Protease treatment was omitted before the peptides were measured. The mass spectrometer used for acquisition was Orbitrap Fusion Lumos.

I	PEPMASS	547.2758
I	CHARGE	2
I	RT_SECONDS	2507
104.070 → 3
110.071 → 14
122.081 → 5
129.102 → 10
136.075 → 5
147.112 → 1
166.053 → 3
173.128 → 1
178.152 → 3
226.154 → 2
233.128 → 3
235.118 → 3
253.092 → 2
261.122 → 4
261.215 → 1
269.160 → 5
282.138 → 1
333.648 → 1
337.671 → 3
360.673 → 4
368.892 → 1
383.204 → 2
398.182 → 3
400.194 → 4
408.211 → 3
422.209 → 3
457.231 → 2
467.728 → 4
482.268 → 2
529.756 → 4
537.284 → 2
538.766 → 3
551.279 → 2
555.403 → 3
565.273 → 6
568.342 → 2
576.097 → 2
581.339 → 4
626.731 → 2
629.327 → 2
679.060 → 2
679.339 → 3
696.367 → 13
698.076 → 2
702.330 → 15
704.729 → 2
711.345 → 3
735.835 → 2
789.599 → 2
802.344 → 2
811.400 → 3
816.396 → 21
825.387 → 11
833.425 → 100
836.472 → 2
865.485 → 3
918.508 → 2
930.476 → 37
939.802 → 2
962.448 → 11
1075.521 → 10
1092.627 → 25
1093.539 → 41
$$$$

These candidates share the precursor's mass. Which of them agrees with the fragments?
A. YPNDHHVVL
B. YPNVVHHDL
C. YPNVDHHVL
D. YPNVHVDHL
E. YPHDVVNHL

YPHDVVNHL, listed as E. Count the b and y ions that match: 4 for A, 4 for B, 4 for C, 6 for D and 12 for E.

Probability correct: 0.99
Annotated peaks:
imm(H)	110.071
imm(Y)	136.075
a2	233.128
int. PH	235.118
int. HD	253.092
b2	261.122
y2	269.160
y3	383.204
b3	398.182
y7-18^2+	408.211
y8-17^2+	457.231
y4	482.268
prec-17^2+	538.766
y5	581.339
y6-17	679.339
y6	696.367
b6	711.345
y7-17	816.396
b7	825.387
y7	833.425
y8	930.476
b8	962.448
prec	1093.539